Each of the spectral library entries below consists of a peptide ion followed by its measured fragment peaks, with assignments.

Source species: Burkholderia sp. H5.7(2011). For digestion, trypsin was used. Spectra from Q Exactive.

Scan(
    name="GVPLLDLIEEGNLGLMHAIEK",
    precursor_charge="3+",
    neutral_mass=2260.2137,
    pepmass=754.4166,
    ms2=[
    (157.097, 11, "b2"),
    (183.149, 100, "int. PL-28"),
    (199.181, 12, "int. LL-28"),
    (201.123, 10, "int. LD-28"),
    (211.144, 84, "int. PL"),
    (227.174, 9, "int. LL"),
    (229.119, 16, "int. LD"),
    (243.134, 10, "int. IE"),
    (258.147, 9, "y2-18"),
    (276.157, 27, "y2"),
    (303.646, 15),
    (324.229, 14, "int. PLL"),
    (342.204, 35, "int. LLD"),
    (439.258, 56, "int. PLLD"),
    (455.289, 8, "int. LLDL"),
    (460.277, 17, "y4"),
    (522.259, 10),
    (524.345, 12),
    (552.339, 43, "int. PLLDL"),
    (597.336, 45, "y5"),
    (665.418, 15),
    (702.388, 26),
    (720.852, 12, "y13(2+)"),
    (728.374, 32, "y6"),
    (769.878, 15),
    (777.404, 23, "y14(2+)"),
    (891.454, 13, "y16(2+)"),
    (898.483, 77, "y8"),
    (948.006, 48, "y17(2+)"),
    (962.500, 16),
    (1182.628, 38, "y11"),
    (1311.649, 32, "y12"),
    (1440.695, 31, "y13")
]
)
How sure: near certain, 99%

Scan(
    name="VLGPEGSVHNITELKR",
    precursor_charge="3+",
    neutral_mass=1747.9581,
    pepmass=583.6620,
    ms2=[
    (127.087, 15, "int. GP-28"),
    (129.103, 47),
    (136.076, 20),
    (143.118, 11),
    (147.113, 18),
    (155.082, 22, "int. GP"),
    (167.082, 15),
    (175.119, 37, "y1"),
    (185.165, 65, "a2"),
    (187.144, 11),
    (211.144, 12),
    (213.160, 21, "b2"),
    (218.150, 13),
    (244.166, 16),
    (372.122, 12),
    (423.235, 13),
    (477.226, 18),
    (493.935, 13, "y13(3+)"),
    (505.791, 11, "y8(2+)"),
    (575.270, 52),
    (579.327, 32),
    (627.353, 24, "y11(2+)"),
    (646.391, 17, "y5"),
    (660.296, 14),
    (682.868, 13, "y12-18(2+)"),
    (691.872, 11, "y12(2+)"),
    (696.862, 17),
    (708.372, 18),
    (739.410, 18),
    (740.403, 27, "y13(2+)"),
    (753.410, 25),
    (768.911, 100, "y14(2+)"),
    (779.402, 23),
    (796.395, 12),
    (810.947, 13),
    (825.454, 16, "y15(2+)"),
    (852.534, 21),
    (873.522, 21, "y7"),
    (908.446, 30),
    (1010.576, 23, "y8")
]
)
How sure: near certain, 99%

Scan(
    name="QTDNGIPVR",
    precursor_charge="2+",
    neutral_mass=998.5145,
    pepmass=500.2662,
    ms2=[
    (70.066, 21, "imm. P"),
    (72.082, 21, "imm. V"),
    (74.061, 7, "imm. T"),
    (84.045, 16, "imm. Q-17"),
    (84.082, 10),
    (86.097, 87, "imm. L/I"),
    (101.072, 19, "a1"),
    (110.072, 25),
    (120.081, 8),
    (129.102, 17),
    (140.071, 10),
    (157.134, 15),
    (175.119, 58, "y1"),
    (184.108, 13),
    (185.093, 23),
    (199.181, 46),
    (212.103, 13, "b2-18"),
    (213.087, 8, "b2-17"),
    (227.176, 18),
    (354.214, 14, "y3-17"),
    (357.670, 13),
    (371.241, 100, "y3"),
    (387.728, 9),
    (481.167, 7),
    (482.254, 8),
    (482.749, 8),
    (491.260, 50, "parent-18(2+)"),
    (492.270, 9),
    (541.346, 22, "y5"),
    (567.243, 10),
    (602.364, 10),
    (605.266, 7),
    (655.392, 18, "y6"),
    (661.371, 11),
    (703.409, 20),
    (770.416, 26, "y7"),
    (774.448, 67),
    (816.458, 7),
    (817.355, 10),
    (871.469, 9, "y8")
]
)
How sure: near certain, 99%